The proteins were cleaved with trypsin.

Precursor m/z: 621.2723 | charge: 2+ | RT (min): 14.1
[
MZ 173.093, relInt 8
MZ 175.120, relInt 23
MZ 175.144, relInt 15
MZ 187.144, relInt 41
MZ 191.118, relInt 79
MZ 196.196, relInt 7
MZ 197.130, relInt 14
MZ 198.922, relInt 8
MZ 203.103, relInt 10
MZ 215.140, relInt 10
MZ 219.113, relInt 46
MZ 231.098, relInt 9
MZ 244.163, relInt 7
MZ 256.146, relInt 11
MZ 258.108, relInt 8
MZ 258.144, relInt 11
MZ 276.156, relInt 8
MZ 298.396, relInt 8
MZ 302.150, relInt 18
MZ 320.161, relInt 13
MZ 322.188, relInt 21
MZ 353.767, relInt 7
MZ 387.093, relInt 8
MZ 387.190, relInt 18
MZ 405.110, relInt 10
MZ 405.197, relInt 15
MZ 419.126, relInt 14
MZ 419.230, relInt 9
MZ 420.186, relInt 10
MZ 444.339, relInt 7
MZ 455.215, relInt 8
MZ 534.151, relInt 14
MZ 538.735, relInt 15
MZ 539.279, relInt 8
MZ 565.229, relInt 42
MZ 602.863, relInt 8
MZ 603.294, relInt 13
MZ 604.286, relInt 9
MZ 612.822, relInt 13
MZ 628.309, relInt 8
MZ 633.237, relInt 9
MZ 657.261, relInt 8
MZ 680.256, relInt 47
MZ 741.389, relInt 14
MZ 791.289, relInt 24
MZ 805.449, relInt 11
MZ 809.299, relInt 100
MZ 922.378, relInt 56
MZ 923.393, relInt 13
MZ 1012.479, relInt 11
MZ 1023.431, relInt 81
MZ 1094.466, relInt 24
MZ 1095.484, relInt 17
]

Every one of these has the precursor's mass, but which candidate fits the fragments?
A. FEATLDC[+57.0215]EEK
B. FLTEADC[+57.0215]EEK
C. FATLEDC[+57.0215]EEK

Answer C: FATLEDC[+57.0215]EEK. Series b and y, matched ions: 5 for A, 5 for B and 10 for C.

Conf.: 99%
Interpreted peaks: internal AT = 173.09, internal TL-28 = 187.14, a2 = 191.12, internal TL-18 = 197.13, internal TL = 215.14, b2 = 219.11, y2-18 = 258.14, y2 = 276.16, b3-18 = 302.15, b3 = 320.16, y3-18 = 387.19, internal EDC[+57.0215] = 405.11, y3 = 405.20, internal C[+57.0215]EE = 419.13, internal EDC[+57.0215]E = 534.15, y9-18^2+ = 538.74, y4 = 565.23, y5 = 680.26, y6-18 = 791.29, y6 = 809.30, y7 = 922.38, y8 = 1023.43, y9 = 1094.47